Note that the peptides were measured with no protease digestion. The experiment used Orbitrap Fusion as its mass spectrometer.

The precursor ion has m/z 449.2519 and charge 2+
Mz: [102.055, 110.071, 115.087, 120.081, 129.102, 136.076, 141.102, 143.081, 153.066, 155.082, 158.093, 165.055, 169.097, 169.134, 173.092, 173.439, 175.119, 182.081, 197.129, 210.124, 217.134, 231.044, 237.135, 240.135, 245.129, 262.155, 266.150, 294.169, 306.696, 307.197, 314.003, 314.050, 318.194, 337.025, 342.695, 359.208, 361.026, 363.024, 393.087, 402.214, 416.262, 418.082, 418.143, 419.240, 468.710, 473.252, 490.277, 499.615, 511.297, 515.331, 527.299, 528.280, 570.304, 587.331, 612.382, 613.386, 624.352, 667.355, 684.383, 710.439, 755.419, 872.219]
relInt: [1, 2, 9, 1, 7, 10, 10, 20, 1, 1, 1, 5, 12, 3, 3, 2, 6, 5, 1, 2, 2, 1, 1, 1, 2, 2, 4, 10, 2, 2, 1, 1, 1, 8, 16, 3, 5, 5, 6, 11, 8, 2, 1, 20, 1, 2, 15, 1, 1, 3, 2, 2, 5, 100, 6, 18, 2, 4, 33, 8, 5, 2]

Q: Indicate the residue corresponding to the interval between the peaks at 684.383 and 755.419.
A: The separation is 71.036, consistent with alanine (A) at residue mass 71.037.

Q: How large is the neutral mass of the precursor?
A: 896.489 Da [(m/z − 1.00728) × 2].

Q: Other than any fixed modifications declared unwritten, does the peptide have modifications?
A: None.

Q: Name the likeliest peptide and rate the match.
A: AAAPPAPFR
Confidence: 99%
Alternatives: n/a

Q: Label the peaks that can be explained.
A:
ion	m/z
y1	175.12
y3	419.24
y4	490.28
y5	587.33
y5^2	294.17
y6	684.38
y6^2	342.70
y7	755.42
b2	143.08
y1-NH3	158.09
y3-NH3	402.21
y4-NH3	473.25
y5-NH3	570.30
y6-NH3	667.36
a2	115.09
int(AP-CO)	141.10
int(AP)	169.10
int(PF-CO)	217.13
int(AAP)	240.14
int(PF)	245.13
int(APP)	266.15
immonium F	120.08

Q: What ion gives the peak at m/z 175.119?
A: The ion observed at m/z 175.119 is y1. It represents the last residue (R), charge 1+.

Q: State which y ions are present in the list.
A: y1, y3, y4, y5, y6 and y7.

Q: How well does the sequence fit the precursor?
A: The mass error is +2.7 ppm, as the calculated m/z is 449.2507.